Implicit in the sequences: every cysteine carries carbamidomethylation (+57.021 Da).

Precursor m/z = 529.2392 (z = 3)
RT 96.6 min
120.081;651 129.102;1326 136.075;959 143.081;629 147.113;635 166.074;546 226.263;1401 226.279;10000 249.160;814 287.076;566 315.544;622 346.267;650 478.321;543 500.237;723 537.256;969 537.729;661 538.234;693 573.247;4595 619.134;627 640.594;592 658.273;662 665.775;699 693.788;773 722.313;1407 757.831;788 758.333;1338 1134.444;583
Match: AALLNQYFADMYK, carrying a calcium ion in place of two protons (+37.947 Da) at an undetermined site [40%]
Observed mass: 1584.696 Da
Peak labels: y11++ = 722.313, y12++ isotope = 758.333, y1-H2O = 129.102, Imm-Y = 136.075, y12++ = 757.831, y10++ = 665.775, Imm-F = 120.081, y1 = 147.113, b2 = 143.081

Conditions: Organisms in this study: Synechocystis sp. PCC 6803 and Chlamydomonas reinhardtii. Sample details: extract: co-immunoprecipitation eluate, in-gel trypsin digest. The peptides come from proteins digested with trypsin. Precursor fragmentation: HCD.